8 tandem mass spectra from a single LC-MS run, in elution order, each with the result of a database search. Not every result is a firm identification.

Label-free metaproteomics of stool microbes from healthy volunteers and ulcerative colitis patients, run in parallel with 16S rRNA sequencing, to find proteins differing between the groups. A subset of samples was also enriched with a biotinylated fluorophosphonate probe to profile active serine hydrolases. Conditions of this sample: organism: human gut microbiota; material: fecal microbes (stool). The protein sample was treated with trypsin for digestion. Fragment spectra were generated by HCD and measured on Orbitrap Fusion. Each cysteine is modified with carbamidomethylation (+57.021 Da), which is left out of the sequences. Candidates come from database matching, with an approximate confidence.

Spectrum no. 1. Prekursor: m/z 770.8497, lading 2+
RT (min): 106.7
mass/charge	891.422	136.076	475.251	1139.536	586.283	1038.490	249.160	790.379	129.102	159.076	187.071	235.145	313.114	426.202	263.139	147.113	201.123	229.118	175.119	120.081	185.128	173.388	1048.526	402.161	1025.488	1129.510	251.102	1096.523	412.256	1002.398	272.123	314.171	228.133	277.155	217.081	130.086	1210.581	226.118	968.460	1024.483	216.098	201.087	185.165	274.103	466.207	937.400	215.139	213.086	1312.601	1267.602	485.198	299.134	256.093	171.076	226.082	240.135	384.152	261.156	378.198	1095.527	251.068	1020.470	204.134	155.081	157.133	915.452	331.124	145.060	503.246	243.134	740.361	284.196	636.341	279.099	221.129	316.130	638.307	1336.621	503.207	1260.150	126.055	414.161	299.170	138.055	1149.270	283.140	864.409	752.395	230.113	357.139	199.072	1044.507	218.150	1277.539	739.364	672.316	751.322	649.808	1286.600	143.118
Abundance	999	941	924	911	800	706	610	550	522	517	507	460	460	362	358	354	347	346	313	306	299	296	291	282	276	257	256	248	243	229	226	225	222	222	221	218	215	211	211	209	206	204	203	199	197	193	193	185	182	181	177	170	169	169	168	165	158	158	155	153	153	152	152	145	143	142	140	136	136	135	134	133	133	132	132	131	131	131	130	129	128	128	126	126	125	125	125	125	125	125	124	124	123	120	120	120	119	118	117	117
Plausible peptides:
1. DASGATFTWT(+27.99)PSSGK 80%
2. something unlisted 20%
Fragment matches:
* 891.42 = y(8)
* 475.25 = y(5)
* 1139.54 = y(10)
* 586.28 = y(6)-H2O
* 1038.49 = y(9)
* 790.38 = y(7)
* 129.10 = y(1)-H2O
* 159.08 = a(2)
* 187.07 = b(2)
* 313.11 = b(4)-H2O
* 147.11 = y(1)
* 120.08 = imm(F)
* 402.16 = b(5)
* 272.12 = int PSS
* 130.09 = y(1)-NH3
* 1210.58 = y(11)
* 216.10 = int ASG
* 274.10 = b(3)
* 937.40 = b(9)
* 1267.60 = y(12)
* 485.20 = b(6)-H2O
* 256.09 = b(3)-H2O
* 384.15 = b(5)-H2O
* 378.20 = y(4)
* 1020.47 = y(9)-H2O
* 204.13 = y(2)
* 331.12 = b(4)
* 1336.62 = y(13)-H2O
* 503.21 = b(6)
* 230.11 = int GAT
* 751.32 = b(8)

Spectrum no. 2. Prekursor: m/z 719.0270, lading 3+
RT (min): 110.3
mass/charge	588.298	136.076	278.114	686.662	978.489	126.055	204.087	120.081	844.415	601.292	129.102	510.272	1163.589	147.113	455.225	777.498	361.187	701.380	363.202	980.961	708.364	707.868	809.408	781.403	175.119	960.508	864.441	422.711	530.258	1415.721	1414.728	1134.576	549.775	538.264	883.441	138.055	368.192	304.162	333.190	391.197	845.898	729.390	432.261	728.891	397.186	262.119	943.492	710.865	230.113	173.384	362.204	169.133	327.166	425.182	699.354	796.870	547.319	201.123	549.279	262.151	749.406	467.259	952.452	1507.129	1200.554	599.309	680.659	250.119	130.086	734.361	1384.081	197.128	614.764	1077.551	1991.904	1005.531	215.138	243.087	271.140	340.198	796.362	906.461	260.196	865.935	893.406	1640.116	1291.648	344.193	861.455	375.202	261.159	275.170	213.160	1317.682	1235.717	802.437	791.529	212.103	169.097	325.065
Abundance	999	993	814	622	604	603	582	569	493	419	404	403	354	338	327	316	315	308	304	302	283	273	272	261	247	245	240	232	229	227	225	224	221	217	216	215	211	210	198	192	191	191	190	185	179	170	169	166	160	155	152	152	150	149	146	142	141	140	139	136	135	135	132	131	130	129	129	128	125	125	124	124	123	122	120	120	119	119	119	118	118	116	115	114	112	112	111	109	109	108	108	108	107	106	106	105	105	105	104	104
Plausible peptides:
1. GGYIFPTQQPN(+203.08)TTTLASR 65%
2. something unlisted 35%
Fragment matches:
* 136.08 = imm(Y)
* 278.11 = b(3)
* 120.08 = imm(F)
* 510.27 = a(5)
* 1163.59 = y(9)
* 455.23 = int PTQQ
* 363.20 = a(4)
* 809.41 = y(13)++
* 175.12 = y(1)
* 538.26 = b(5)
* 333.19 = y(3)
* 391.20 = b(4)
* 327.17 = int PTQ
* 547.32 = y(5)
* 262.15 = y(2)
* 250.12 = a(3)
* 1291.65 = y(10)

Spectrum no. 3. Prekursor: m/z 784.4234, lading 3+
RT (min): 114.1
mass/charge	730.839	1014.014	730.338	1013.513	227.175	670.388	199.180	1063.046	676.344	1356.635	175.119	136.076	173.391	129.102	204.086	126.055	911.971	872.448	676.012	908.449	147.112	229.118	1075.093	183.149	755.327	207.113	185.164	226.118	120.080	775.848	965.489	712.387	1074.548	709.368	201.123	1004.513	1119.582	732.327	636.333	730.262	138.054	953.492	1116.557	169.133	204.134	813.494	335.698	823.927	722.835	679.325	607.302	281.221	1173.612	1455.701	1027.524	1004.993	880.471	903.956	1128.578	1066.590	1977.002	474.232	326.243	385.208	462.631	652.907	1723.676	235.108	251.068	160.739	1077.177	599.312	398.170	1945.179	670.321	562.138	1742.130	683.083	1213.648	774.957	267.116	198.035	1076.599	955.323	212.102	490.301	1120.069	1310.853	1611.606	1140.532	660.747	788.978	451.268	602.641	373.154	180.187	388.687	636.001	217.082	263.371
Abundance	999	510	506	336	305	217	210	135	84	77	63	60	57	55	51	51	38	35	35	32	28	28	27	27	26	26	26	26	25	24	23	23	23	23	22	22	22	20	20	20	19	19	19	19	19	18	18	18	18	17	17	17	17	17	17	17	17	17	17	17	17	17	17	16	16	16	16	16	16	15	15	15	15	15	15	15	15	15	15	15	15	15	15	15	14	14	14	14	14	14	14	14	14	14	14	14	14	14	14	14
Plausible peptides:
1. IIVPLN(+203.08)NRENISDPTSPLR 15%
2. IIVPLNN(+203.08)RENISDPTSPLR 10%
3. IIVPLNNREN(+203.08)ISDPTSPLR 10%
4. something unlisted 65%
Fragment matches for the first candidate:
* 1014.01 = y(16)++ isotope
* 1013.51 = y(16)++
* 227.18 = b(2)
* 670.39 = y(6)
* 199.18 = a(2)
* 1063.05 = y(17)++
* 175.12 = y(1)
* 872.45 = y(8)
* 676.01 = y(16)+++
* 908.45 = y(14)++
* 1004.51 = y(16)-H2O++
* 1119.58 = y(18)++
* 335.70 = y(6)++
* 1004.99 = y(16)-NH3++
* 326.24 = b(3)

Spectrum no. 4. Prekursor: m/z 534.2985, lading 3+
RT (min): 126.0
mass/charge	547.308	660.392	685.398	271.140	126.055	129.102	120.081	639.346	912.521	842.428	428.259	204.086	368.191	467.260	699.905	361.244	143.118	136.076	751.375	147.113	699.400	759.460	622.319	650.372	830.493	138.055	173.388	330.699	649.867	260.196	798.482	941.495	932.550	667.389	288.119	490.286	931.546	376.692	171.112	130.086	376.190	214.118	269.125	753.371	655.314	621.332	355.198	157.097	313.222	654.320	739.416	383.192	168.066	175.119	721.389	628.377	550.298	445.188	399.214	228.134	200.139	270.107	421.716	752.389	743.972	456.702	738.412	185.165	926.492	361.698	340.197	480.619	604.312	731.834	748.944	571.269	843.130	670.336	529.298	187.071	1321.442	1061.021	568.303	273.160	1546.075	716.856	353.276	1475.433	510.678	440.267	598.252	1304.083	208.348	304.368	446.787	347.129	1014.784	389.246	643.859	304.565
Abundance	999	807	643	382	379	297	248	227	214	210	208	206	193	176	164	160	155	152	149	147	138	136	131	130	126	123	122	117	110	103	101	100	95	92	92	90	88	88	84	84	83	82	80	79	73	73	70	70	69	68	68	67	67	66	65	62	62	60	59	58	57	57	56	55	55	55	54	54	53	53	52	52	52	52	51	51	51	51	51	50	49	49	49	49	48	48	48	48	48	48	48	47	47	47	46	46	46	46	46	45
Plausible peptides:
1. VPGN(+203.08)VTAVLGETLK 65%
2. VPGNVT(+203.08)AVLGETLK 10%
3. something unlisted 25%
Fragment matches for the first candidate:
* 547.31 = y(5)
* 660.39 = y(6)
* 129.10 = y(1)-H2O
* 842.43 = b(7)
* 361.24 = y(3)
* 147.11 = y(1)
* 759.46 = y(7)
* 830.49 = y(8)
* 330.70 = y(6)++
* 260.20 = y(2)
* 941.50 = b(8)
* 932.55 = y(9) isotope
* 288.12 = int GET
* 490.29 = y(4)
* 931.55 = y(9)
* 130.09 = y(1)-NH3
* 753.37 = b(6)-H2O
* 270.11 = int GET-H2O
* 571.27 = b(4)
* 670.34 = b(5)
* 529.30 = y(5)-H2O

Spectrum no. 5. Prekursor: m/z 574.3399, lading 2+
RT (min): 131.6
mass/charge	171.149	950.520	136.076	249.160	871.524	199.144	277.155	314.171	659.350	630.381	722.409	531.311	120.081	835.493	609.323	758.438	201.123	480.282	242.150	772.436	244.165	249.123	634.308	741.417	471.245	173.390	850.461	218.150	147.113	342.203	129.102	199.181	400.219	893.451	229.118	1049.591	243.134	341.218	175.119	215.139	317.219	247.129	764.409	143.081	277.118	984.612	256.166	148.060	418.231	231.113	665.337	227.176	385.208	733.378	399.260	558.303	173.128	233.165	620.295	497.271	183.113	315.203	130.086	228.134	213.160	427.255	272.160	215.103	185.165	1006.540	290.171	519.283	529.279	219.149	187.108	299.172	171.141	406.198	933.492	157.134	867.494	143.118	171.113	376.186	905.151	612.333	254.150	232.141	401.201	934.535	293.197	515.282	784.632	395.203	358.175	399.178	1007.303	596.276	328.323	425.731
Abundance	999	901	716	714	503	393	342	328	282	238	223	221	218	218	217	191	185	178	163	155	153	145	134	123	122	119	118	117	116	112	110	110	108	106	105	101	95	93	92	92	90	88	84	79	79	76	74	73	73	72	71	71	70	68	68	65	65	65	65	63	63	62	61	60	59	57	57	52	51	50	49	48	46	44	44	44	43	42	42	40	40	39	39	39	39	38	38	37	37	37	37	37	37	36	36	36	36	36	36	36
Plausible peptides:
1. YLLQVLQE(+14.02)K 90%
Chemical formula: C54H90N12O15
Fragment matches:
* 136.08 = imm(Y)
* 249.16 = a(2)
* 871.52 = y(7)
* 277.16 = b(2)
* 630.38 = y(5)
* 531.31 = y(4)
* 758.44 = y(6)
* 741.42 = y(6)-NH3
* 147.11 = y(1)
* 129.10 = y(1)-H2O
* 400.22 = y(3)-H2O
* 341.22 = int LQV
* 984.61 = y(8)
* 418.23 = y(3)
* 385.21 = int LQE(+14.02)
* 130.09 = y(1)-NH3
* 272.16 = y(2)-H2O
* 290.17 = y(2)
* 401.20 = y(3)-NH3

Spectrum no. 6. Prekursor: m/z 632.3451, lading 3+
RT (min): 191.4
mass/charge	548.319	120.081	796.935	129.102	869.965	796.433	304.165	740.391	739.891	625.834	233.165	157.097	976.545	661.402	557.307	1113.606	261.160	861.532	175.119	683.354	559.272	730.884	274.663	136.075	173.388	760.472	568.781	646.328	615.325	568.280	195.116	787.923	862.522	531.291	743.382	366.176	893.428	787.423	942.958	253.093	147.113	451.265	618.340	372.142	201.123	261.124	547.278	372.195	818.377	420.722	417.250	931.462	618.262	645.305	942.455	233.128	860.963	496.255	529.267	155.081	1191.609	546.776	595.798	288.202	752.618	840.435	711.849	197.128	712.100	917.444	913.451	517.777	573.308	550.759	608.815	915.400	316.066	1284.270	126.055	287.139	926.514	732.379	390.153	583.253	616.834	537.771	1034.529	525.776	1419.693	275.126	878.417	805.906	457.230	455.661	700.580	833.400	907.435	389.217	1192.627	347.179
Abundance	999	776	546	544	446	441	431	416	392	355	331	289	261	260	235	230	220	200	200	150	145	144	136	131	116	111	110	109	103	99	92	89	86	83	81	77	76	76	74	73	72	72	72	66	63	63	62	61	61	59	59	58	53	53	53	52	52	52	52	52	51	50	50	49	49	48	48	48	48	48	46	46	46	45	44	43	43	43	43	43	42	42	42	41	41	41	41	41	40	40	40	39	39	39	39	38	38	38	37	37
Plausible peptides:
1. (+43.01)-LFILDHHDSLLPYLR 75%
2. something unlisted 25%
Fragment matches:
* 548.32 = y(4)
* 120.08 = imm(F)
* 796.94 = y(13)++ isotope
* 129.10 = a(1)
* 869.97 = y(14)++
* 796.43 = y(13)++
* 304.17 = b(2)
* 740.39 = y(12)++ isotope
* 739.89 = y(12)++
* 625.83 = y(10)++
* 233.17 = int FI-CO
* 157.10 = b(1)
* 976.55 = y(8)
* 661.40 = y(5)
* 557.31 = y(9)++
* 1113.61 = y(9)
* 261.16 = int FI
* 175.12 = y(1)
* 683.35 = y(11)++
* 730.88 = y(12)-H2O++
* 274.66 = y(4)++
* 136.08 = imm(Y)
* 787.92 = y(13)-NH3++
* 531.29 = y(4)-NH3
* 366.18 = int LDH
* 787.42 = y(13)-H2O++
* 253.09 = int DH
* 451.27 = y(3)
* 201.12 = int SL
* 261.12 = int PY
* 417.25 = b(3)
* 233.13 = int PY-CO
* 860.96 = b(14)++
* 288.20 = y(2)
* 608.82 = b(10)-H2O++
* 390.15 = int DHH
* 616.83 = y(10)-H2O++
* 275.13 = int HH

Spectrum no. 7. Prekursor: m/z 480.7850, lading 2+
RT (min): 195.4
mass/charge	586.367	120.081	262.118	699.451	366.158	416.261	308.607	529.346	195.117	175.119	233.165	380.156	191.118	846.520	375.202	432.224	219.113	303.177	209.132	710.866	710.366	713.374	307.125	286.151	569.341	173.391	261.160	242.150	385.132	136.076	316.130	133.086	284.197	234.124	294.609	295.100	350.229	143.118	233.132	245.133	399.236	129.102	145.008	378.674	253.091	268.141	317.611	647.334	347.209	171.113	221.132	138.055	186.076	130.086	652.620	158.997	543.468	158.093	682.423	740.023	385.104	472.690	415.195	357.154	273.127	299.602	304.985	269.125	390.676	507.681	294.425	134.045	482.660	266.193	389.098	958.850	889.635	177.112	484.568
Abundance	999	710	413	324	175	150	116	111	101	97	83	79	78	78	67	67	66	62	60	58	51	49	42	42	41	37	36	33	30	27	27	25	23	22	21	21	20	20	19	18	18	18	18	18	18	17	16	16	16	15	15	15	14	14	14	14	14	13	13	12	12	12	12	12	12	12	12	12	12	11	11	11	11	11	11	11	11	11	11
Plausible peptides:
1. (+43.01)-AFLGLLQR 85%
2. something unlisted 15%
Chemical formula: C44H73N13O11
Fragment matches:
* 586.37 = y(5)
* 120.08 = imm(F)
* 262.12 = b(2)
* 699.45 = y(6)
* 416.26 = y(3)
* 529.35 = y(4)
* 175.12 = y(1)
* 233.17 = int FL-CO
* 846.52 = y(7)
* 375.20 = b(3)
* 432.22 = b(4)
* 303.18 = y(2)
* 286.15 = y(2)-NH3
* 569.34 = y(5)-NH3
* 261.16 = int FL
* 242.15 = int LQ
* 284.20 = int LGL
* 234.12 = a(2)
* 350.23 = y(6)++
* 143.12 = int LG-CO
* 399.24 = y(3)-NH3
* 347.21 = a(3)
* 171.11 = int LG
* 158.09 = y(1)-NH3
* 682.42 = y(6)-NH3

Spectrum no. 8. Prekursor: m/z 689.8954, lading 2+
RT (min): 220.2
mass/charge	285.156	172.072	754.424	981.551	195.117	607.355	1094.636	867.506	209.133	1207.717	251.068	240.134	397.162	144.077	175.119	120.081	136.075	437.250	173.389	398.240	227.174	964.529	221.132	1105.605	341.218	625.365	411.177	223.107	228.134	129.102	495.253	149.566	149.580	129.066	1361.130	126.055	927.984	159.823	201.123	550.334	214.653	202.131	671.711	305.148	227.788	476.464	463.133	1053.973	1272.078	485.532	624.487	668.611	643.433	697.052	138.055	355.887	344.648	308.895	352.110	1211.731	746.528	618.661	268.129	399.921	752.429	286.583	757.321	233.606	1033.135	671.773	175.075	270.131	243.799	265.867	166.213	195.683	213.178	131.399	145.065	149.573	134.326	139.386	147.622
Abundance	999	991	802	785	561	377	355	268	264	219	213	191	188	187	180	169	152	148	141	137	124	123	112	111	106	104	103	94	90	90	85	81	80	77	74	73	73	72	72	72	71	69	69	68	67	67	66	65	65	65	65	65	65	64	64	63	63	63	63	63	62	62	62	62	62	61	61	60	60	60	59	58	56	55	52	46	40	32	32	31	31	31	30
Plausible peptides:
1. (+43.01)-QLLNIFGIVYR 90%
Chemical formula: C65H103N17O16
Fragment matches:
* 285.16 = b(2)
* 172.07 = b(1)
* 754.42 = y(6)
* 981.55 = y(8)
* 607.36 = y(5)
* 1094.64 = y(9)
* 867.51 = y(7)
* 1207.72 = y(10)
* 144.08 = a(1)
* 175.12 = y(1)
* 120.08 = imm(F)
* 136.08 = imm(Y)
* 437.25 = y(3)
* 398.24 = b(3)
* 227.17 = int LL
* 964.53 = y(8)-NH3
* 341.22 = int LLN
* 625.37 = b(5)
* 228.13 = int LN
* 495.25 = b(4)-NH3
* 550.33 = y(4)
* 268.13 = b(2)-NH3